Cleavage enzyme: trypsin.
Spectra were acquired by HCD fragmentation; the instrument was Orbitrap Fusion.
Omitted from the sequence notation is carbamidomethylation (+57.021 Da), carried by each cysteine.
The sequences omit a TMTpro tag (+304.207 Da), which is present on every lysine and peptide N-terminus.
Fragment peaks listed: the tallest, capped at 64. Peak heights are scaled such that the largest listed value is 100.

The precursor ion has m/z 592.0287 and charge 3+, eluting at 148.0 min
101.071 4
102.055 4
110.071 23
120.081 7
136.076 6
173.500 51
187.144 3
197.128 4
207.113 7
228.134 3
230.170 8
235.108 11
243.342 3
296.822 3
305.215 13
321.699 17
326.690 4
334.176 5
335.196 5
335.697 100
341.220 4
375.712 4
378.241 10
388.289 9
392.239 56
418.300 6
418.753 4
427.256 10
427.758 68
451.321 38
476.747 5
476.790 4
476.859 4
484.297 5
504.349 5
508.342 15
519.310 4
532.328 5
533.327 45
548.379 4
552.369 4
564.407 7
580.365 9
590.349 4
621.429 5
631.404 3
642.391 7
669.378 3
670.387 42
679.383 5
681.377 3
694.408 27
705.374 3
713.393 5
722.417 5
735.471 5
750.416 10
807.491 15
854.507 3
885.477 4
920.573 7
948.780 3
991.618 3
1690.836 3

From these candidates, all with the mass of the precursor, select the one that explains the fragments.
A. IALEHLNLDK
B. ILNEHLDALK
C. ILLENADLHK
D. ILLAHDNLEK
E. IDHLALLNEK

IDHLALLNEK, candidate E. Tally of matched b and y ions: 2 for A, 3 for B, 2 for C, 5 for D and 14 for E.

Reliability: 99%
Identified fragments: 102.055 immonium E, 110.071 immonium H, 228.134 internal LN, 305.215 tag ion, 326.690 b3-H2O^2+, 335.697 b3^2+, 341.220 internal LLN, 392.239 b4^2+, 418.300 b1, 418.753 b5-H2O^2+, 427.758 b5^2+, 451.321 y1, 484.297 b6^2+, 533.327 b2, 580.365 y2, 642.391 a3, 670.387 b3, 694.408 y3, 807.491 y4, 854.507 b5, 920.573 y5, 991.618 y6